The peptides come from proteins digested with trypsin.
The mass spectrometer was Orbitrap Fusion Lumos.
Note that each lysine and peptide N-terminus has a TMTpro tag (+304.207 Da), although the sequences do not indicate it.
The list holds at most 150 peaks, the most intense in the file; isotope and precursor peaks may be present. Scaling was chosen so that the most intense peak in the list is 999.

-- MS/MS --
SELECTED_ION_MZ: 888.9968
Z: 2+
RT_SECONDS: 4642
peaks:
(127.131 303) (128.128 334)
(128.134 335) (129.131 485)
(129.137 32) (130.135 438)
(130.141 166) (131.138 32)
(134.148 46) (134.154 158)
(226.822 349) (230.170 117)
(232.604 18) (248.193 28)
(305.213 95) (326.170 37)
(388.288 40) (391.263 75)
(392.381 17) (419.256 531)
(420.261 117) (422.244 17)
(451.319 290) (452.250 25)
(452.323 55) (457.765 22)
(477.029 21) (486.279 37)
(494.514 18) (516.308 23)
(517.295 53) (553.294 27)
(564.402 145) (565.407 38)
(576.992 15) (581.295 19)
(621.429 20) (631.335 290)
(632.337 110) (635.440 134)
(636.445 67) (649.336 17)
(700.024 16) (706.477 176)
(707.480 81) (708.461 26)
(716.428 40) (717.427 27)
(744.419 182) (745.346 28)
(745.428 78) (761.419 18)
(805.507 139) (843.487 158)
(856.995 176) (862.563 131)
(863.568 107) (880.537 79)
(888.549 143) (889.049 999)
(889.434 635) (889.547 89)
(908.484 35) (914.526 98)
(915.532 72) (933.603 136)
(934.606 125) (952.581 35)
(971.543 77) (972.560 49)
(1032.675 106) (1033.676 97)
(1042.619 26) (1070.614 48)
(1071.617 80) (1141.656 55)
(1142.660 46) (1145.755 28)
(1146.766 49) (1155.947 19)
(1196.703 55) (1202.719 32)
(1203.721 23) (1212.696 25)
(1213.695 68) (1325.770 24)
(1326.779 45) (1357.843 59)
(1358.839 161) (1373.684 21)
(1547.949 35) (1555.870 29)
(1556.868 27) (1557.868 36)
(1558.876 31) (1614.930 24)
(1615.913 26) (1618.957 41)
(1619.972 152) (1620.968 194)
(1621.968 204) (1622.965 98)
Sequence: M(+15.99)EPFFPSGLK
Est. probability: 90%
Modified residues: oxidation on M1
Formula: C71[13C]14H131N13[15N]4O21S
Theoretical neutral mass: 1775.9777 Da
Bond coverage: 8 of 9
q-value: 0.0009
Observed mass: 1775.979 Da
Fragment ions:
451.319,y1
564.402,y2
621.429,y3
708.461,y4
805.507,y5
952.581,y6
1196.703,y8
1325.770,y9
452.250,b1
581.295,b2
517.295,b2-CH4SO
761.419,b4-CH4SO
908.484,b5-CH4SO
553.294,a2
856.995,precursor-CH4SO(2+)
305.213,tag ion
127.131,reporter ion
128.128,reporter ion
128.134,reporter ion
129.131,reporter ion
129.137,reporter ion
130.135,reporter ion
130.141,reporter ion
131.138,reporter ion
134.148,reporter ion
134.154,reporter ion
452.323,y1+i
565.407,y2+i
Probably mixed in: NPDIVAGVAALK, charge 2, m/z 888.55; its peaks: b2 516.308, b3 631.335, y3 635.440, y4 706.477, b4 744.419, b5 843.487, b6 914.526, y7 933.603, y8 1032.675, b8 1070.614, b9 1141.656, y9 1145.755, b10 1212.696, y11 1357.843